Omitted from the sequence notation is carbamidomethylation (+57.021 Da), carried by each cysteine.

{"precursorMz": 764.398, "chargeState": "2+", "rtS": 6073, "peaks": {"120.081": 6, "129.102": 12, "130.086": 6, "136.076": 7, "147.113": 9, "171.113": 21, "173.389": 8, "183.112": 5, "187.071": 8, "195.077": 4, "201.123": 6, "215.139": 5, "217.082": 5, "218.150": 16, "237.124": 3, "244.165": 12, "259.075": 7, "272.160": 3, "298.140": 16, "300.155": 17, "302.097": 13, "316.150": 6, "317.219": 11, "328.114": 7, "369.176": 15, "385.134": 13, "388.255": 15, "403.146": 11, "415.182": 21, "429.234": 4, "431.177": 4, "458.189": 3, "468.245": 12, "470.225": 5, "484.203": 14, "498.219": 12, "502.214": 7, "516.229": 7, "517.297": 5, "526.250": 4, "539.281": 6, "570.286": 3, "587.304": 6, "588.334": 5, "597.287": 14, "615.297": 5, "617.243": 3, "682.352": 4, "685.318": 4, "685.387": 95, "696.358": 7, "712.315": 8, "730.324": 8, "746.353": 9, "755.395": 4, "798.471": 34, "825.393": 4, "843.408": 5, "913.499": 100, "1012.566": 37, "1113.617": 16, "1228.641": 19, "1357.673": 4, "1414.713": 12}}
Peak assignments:
- 129.10: y1-H2O
- 130.09: y1-NH3
- 147.11: y1
- 171.11: b2
- 187.07: int GE
- 201.12: y2-NH3
- 217.08: int DT
- 218.15: y2
- 272.16: a3
- 298.14: int PAE
- 300.16: b3
- 302.10: int GED
- 316.15: int DTV
- 317.22: y3
- 369.18: int PAEA
- 388.26: y4
- 403.15: int GEDT
- 415.18: b4
- 429.23: int TVDL
- 431.18: int DTVD
- 468.25: int PAEAV
- 498.22: b5-H2O
- 516.23: b5
- 517.30: y5
- 539.28: int PAEAVA
- 587.30: a6
- 588.33: y6
- 597.29: b6-H2O
- 615.30: b6
- 685.39: y7
- 712.32: b7-H2O
- 730.32: b7
- 755.40: prec-H2O++
- 798.47: y8
- 825.39: b8-H2O
- 843.41: b8
- 913.50: y9
- 1012.57: y10
- 1113.62: y11
- 1228.64: y12
- 1357.67: y13
- 1414.71: y14
Top hit: IGEDTVDLPAEAVAK
ID confidence: 99%
Next best: none found
Modified residues: none; Matched intensity: 82%; Backbone bonds with an ion: 14 of 14; Observed mass: 1526.781 Da

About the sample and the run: Experimental condition: organism: human gut microbiota; material: fecal microbes (stool). enzyme=trypsin. Instrument and fragmentation method: Orbitrap Fusion, HCD.